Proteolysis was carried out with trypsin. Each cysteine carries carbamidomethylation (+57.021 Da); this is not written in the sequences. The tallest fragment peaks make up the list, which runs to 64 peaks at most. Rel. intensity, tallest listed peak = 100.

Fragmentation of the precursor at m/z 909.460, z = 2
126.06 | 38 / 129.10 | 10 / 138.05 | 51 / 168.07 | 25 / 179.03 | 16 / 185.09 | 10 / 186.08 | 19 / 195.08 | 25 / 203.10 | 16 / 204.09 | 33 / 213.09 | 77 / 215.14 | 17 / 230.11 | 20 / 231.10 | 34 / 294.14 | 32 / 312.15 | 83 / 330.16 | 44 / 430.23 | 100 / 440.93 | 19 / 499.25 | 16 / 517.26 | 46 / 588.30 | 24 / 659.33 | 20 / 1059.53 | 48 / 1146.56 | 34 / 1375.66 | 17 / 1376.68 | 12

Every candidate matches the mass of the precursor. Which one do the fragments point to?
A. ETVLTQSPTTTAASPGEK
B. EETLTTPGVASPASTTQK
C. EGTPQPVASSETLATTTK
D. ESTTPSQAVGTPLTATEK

A = ETVLTQSPTTTAASPGEK.

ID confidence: almost certain
Assignments:
430.23  y4
517.26  y5
588.30  y6
659.33  y7
1059.53  y11
1146.56  y12
1375.66  y14
231.10  b2
330.16  b3
129.10  y1-H2O
499.25  y5-H2O
213.09  b2-H2O
312.15  b3-H2O
203.10  a2
185.09  internal-SP
215.14  internal-LT
230.11  internal-TQ